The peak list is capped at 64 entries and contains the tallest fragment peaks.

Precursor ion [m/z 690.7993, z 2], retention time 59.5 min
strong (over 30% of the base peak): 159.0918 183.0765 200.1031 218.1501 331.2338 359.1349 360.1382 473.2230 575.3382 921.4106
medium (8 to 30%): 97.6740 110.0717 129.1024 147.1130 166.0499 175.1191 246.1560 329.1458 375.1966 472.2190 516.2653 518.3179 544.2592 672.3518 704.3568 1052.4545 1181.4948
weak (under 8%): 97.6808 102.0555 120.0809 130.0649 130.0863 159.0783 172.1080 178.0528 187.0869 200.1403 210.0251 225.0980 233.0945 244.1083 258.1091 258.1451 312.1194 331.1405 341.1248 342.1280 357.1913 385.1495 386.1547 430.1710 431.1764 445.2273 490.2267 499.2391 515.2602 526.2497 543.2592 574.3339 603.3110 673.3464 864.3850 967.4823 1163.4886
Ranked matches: {"AQEMGC[Carbamidomethyl]TLDEAR": "confident, 99%"}
Theoretical neutral mass: 1379.5809 Da
Precursor mass error: +2.2 ppm
Matched intensity: 29%
Bonds covered: 10 of 11
Species: Leishmania tarentolae
Residues the ladder does not order: A1-Q2
Annotation: 200.1031: b(2); 921.4106: y(8); 183.0765: b(2)-NH3; 329.1458: b(3); 1181.4948: y(10); 1052.4545: y(9); 472.2190: y(4)-H2O; 175.1191: y(1); 246.1560: y(2); 704.3568: y(6); 375.1966: y(3); 864.3850: y(7); 312.1194: b(3)-NH3; 490.2267: y(4); 603.3110: y(5); 172.1080: a(2); 357.1913: y(3)-H2O; 1163.4886: y(10)-H2O; 102.0555: immonium E

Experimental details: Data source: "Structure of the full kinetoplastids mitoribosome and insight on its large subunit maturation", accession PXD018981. The study covers Leishmania tarentolae and Trypanosoma cruzi cruzi. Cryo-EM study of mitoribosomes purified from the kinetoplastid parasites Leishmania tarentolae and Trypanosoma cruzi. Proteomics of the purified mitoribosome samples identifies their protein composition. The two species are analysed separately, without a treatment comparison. The protein sample was treated with trypsin for digestion. Instrument: Q Exactive, HCD.